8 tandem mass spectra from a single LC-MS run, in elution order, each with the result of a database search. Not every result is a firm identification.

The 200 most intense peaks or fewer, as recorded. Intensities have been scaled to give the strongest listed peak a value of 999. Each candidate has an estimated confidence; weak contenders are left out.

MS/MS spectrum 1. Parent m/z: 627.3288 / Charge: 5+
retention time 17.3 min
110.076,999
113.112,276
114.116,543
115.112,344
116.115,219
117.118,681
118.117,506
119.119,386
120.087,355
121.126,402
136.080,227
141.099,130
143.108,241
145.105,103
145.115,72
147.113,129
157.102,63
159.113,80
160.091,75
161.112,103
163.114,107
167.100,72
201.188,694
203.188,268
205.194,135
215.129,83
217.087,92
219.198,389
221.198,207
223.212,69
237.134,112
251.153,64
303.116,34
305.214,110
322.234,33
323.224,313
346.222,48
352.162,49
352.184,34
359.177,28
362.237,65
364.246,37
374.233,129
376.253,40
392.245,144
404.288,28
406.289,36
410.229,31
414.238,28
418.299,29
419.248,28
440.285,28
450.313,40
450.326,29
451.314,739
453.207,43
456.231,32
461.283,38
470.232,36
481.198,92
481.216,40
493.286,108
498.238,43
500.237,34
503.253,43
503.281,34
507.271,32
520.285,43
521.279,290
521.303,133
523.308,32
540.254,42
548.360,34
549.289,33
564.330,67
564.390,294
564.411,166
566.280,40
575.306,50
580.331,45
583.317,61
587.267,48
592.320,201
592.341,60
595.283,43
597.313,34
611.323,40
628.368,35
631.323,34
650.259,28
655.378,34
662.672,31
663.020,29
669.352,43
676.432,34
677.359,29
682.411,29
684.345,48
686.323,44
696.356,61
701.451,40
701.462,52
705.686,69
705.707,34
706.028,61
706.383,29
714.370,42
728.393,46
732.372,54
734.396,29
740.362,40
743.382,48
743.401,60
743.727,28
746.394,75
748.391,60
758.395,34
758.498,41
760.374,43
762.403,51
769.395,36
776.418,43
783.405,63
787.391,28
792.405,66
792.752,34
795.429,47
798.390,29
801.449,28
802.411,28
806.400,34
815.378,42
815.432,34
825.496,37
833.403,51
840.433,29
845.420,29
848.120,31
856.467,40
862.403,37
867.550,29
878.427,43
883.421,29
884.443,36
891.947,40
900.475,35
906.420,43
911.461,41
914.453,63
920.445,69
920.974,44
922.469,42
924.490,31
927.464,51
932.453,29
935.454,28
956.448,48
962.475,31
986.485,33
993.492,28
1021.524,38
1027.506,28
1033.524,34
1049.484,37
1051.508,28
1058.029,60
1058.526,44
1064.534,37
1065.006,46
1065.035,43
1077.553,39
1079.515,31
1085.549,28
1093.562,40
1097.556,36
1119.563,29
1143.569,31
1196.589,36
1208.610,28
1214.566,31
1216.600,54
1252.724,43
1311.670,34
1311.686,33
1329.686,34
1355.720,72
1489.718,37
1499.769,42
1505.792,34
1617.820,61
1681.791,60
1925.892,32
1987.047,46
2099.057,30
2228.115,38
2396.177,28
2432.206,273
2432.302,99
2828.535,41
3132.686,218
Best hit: unidentified

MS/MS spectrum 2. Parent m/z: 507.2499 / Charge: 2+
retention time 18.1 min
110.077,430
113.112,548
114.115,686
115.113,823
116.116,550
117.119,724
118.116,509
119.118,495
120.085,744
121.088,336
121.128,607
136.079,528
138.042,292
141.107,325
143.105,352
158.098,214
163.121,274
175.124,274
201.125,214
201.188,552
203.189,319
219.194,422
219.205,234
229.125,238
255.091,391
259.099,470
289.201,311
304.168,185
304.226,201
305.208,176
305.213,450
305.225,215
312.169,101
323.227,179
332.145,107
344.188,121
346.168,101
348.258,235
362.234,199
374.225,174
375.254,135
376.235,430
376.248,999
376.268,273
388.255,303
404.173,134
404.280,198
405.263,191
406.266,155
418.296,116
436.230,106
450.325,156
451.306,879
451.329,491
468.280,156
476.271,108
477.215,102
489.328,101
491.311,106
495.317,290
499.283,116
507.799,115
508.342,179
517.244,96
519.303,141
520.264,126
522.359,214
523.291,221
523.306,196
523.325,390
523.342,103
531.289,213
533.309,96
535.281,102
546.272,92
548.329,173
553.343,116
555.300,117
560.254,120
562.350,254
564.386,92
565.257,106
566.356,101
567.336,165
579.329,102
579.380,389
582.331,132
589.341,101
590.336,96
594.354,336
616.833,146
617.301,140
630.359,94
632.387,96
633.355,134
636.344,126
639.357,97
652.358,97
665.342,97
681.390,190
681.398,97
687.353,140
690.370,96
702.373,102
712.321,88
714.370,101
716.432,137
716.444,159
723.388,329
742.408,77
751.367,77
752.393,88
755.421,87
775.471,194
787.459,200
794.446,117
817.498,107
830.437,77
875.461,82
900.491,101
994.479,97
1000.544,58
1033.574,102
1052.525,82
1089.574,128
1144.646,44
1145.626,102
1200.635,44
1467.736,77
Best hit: unknown

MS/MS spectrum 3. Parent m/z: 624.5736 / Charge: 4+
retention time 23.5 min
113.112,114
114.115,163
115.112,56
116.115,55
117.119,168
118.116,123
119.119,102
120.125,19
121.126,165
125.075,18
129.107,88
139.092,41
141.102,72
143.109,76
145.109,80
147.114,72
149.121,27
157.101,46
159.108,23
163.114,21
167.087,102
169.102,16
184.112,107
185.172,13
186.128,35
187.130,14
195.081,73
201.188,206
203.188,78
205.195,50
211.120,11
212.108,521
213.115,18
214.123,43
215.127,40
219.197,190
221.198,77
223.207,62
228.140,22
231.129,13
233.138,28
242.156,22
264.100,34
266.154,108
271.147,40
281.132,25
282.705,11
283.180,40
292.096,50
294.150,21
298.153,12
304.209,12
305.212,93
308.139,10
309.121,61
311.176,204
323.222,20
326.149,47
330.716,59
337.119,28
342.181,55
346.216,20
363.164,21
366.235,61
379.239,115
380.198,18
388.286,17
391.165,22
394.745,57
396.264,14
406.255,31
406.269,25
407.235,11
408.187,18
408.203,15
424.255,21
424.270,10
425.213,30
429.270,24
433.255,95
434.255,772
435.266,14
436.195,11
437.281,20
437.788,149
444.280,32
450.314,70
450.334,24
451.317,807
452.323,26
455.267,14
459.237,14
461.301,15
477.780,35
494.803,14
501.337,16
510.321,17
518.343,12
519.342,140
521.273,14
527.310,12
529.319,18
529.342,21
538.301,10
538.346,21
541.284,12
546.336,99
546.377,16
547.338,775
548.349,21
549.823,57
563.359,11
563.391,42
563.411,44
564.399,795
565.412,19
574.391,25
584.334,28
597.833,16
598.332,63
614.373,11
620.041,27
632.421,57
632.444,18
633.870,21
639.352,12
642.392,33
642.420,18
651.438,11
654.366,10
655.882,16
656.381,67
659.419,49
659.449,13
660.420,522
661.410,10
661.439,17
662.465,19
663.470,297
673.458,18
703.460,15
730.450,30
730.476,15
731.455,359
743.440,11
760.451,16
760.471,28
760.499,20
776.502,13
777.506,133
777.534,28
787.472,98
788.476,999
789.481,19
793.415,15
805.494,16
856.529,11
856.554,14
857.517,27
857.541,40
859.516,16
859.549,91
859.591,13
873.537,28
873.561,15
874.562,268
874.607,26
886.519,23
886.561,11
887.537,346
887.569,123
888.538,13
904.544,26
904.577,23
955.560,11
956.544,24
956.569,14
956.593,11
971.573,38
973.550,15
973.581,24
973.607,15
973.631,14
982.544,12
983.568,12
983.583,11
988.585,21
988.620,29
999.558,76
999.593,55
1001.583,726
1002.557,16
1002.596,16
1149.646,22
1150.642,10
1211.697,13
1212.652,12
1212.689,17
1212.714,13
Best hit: (itraq8)-LELAREEPSDENMPEK(itraq8)
Confidence in the match: very weak
Peak labels: 451.32: y1, 547.34: b2, 660.42: b3, 731.46: b4, 117.12: tag reporter, 114.12: tag reporter, 519.34: a2, 887.57: b5, 118.12: tag reporter, 113.11: tag reporter, 119.12: tag reporter, 305.21: intact tag, 999.56: b6-NH3, 632.42: a3, 115.11: tag reporter, 116.12: tag reporter, 444.28: b5++, 452.32: y1 isotope, 642.42: b3-H2O, 529.32: b2-H2O, 703.46: a4

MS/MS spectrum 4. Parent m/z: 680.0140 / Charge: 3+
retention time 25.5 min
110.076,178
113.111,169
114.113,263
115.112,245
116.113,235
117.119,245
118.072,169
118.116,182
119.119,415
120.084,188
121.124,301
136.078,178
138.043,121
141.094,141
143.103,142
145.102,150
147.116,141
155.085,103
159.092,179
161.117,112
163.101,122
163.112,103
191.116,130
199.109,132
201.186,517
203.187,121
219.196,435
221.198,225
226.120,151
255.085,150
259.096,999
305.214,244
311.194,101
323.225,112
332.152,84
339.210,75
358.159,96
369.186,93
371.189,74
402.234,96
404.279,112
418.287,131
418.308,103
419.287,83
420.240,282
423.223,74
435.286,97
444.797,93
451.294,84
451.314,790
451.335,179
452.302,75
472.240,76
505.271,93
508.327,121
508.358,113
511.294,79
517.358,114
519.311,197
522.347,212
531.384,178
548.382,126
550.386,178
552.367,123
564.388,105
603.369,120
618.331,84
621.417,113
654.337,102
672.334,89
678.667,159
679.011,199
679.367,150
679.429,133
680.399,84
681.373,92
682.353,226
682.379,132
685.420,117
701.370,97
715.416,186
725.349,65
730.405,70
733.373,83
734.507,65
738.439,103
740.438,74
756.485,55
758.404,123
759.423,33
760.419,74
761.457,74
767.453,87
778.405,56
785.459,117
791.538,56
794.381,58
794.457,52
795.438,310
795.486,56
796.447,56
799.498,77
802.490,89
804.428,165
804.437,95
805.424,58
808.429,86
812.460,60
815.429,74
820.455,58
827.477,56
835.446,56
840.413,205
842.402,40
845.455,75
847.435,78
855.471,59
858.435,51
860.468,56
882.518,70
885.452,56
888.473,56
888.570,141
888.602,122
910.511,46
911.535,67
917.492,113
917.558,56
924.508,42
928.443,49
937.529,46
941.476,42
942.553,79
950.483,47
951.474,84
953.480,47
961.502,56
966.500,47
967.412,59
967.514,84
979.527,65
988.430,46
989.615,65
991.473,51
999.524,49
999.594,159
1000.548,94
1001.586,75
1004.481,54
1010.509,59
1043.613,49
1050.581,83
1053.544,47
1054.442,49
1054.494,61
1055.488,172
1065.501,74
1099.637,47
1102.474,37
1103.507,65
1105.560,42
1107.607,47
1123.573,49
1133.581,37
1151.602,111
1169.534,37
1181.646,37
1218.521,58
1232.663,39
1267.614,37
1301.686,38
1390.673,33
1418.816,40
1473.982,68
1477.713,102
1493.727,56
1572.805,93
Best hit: no peptide assigned

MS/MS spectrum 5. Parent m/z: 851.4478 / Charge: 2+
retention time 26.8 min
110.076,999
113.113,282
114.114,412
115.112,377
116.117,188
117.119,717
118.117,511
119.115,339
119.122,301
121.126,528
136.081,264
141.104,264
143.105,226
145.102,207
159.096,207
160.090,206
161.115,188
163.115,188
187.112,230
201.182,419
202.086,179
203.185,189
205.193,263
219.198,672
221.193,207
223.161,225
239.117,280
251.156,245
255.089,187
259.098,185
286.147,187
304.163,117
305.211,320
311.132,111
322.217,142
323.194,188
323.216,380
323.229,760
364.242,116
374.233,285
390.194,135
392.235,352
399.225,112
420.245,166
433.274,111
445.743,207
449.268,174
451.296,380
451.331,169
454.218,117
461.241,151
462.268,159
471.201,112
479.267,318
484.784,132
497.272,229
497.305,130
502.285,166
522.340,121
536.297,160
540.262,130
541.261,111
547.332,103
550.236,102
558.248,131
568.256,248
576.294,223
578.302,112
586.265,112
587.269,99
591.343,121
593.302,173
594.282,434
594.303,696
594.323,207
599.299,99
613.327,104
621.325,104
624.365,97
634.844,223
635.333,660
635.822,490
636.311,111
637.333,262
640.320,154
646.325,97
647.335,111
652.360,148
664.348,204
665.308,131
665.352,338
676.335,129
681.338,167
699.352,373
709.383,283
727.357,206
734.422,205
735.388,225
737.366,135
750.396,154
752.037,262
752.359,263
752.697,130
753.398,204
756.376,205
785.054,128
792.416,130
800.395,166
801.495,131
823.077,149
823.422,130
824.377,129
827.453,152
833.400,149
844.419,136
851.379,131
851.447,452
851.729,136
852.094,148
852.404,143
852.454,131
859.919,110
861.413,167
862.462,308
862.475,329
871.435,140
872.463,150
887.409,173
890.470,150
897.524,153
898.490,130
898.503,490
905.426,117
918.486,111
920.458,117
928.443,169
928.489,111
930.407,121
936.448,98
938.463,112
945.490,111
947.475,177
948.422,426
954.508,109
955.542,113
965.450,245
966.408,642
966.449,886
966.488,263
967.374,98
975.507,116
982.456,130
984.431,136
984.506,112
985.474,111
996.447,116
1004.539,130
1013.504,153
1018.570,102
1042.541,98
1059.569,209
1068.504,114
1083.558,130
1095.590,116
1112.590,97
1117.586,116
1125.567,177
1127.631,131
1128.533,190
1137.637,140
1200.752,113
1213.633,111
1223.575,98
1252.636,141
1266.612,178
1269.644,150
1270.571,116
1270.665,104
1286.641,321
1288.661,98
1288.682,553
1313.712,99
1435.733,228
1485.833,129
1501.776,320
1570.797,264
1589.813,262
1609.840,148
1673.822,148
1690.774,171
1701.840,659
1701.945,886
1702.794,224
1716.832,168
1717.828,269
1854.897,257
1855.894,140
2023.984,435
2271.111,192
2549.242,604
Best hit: unidentified

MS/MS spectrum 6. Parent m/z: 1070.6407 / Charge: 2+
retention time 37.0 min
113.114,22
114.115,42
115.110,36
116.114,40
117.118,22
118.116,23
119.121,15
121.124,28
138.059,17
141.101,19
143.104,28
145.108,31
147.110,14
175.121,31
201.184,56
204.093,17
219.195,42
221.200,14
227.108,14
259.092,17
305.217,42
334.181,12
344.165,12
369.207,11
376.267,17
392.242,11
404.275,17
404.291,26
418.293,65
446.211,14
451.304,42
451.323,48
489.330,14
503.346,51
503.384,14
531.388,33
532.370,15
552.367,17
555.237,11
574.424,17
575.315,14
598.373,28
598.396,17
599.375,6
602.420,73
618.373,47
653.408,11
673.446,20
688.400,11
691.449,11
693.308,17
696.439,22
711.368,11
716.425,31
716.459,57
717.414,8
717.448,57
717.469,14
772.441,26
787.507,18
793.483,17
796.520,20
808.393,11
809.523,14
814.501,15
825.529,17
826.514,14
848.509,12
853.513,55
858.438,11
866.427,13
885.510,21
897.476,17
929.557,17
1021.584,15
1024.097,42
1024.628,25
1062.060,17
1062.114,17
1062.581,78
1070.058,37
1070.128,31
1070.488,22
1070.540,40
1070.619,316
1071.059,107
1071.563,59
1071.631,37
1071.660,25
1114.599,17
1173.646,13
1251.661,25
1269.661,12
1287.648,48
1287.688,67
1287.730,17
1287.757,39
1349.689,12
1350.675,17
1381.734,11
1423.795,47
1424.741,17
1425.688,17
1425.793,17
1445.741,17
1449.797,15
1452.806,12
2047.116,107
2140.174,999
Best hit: (itraq8)-ALEVPLVNDLGYTK(itraq8)
Confidence in the match: moderate
Peak labels: 1070.62: prec++, 717.45: b4, 451.32: y1, 618.37: b3, 1423.80: y10, 114.12: tag reporter, 116.11: tag reporter, 115.11: tag reporter, 772.44: y4, 118.12: tag reporter, 117.12: tag reporter, 113.11: tag reporter, 1425.79: b11, 1114.60: y7, 552.37: y2, 1062.11: prec-NH3++, 119.12: tag reporter, 814.50: b5, 489.33: b2

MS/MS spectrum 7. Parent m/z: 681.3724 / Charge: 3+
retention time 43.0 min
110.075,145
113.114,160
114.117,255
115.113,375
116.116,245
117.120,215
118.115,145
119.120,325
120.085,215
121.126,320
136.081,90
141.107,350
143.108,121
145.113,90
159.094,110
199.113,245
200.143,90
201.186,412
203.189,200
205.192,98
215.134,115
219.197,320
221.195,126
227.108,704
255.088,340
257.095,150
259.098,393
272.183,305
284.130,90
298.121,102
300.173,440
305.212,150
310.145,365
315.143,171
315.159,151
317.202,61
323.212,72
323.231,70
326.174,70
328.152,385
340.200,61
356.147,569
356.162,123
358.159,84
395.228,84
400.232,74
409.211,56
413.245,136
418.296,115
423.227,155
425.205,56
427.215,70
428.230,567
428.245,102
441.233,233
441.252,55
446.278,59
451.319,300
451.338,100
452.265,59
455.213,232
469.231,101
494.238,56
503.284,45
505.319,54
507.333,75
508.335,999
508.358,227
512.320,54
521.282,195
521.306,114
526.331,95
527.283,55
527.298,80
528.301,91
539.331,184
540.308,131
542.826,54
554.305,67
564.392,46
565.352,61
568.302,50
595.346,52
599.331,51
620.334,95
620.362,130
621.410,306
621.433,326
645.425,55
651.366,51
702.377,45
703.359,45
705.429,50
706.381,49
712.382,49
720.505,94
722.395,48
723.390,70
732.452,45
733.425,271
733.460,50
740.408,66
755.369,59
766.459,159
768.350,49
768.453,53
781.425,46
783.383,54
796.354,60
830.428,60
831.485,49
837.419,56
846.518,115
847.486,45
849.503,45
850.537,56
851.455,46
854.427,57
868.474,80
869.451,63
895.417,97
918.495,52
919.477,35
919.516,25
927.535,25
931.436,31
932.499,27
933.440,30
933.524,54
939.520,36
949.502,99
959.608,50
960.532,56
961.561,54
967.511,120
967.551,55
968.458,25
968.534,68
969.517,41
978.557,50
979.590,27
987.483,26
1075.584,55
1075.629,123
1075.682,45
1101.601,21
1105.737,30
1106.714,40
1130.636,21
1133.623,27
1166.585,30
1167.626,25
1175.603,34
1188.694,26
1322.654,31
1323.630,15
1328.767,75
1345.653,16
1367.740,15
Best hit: (itraq8)-LNLSGNGGSEMGIGK(itraq8)
Confidence in the match: weak
Peak labels: 508.34: y2, 115.11: tag reporter, 621.43: y3, 119.12: tag reporter, 451.32: y1, 114.12: tag reporter, 116.12: tag reporter, 117.12: tag reporter, 113.11: tag reporter, 305.21: intact tag, 118.12: tag reporter, 418.30: b1, 960.53: b7, 645.43: b3, 732.45: b4

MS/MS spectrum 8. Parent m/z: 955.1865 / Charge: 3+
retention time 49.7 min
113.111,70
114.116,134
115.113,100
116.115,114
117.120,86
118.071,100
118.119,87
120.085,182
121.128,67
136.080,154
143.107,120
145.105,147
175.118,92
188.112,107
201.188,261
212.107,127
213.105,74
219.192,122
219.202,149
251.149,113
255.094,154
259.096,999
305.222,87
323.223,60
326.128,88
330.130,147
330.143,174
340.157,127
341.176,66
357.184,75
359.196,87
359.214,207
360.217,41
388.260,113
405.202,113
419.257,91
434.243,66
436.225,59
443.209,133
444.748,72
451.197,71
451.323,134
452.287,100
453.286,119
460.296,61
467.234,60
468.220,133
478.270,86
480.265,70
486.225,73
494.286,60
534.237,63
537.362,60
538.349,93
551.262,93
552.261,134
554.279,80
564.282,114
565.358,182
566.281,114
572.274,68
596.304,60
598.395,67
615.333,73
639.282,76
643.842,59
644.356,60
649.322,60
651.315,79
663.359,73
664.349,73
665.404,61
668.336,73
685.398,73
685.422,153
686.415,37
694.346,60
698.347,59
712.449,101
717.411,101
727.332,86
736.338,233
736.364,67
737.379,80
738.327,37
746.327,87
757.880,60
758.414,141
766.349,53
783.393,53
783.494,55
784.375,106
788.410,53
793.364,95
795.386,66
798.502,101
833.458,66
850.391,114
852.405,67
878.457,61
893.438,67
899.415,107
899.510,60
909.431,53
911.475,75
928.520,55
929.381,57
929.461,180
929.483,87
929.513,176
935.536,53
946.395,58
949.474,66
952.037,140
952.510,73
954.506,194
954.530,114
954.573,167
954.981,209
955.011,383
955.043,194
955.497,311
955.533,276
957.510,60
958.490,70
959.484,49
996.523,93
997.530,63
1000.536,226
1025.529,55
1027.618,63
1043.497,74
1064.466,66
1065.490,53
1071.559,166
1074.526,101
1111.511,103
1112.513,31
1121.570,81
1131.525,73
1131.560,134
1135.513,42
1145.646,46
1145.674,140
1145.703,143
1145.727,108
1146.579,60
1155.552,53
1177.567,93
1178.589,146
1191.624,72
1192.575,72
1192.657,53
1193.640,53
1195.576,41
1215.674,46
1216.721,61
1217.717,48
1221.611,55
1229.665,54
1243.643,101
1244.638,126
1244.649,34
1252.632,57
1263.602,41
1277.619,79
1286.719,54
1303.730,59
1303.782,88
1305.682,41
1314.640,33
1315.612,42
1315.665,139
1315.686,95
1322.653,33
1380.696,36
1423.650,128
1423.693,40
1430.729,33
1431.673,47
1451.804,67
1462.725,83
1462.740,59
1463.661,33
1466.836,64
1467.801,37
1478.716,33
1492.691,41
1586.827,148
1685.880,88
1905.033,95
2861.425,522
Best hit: unidentified

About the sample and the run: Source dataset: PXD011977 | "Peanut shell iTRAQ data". The material is from Arachis hypogaea. Sample conditions: run type: fraction series; material: shell; extract: high-pH reversed-phase peptide fraction; itraq channels: mixed treatment conditions. Digested with trypsin. Source instrument: TripleTOF 5600.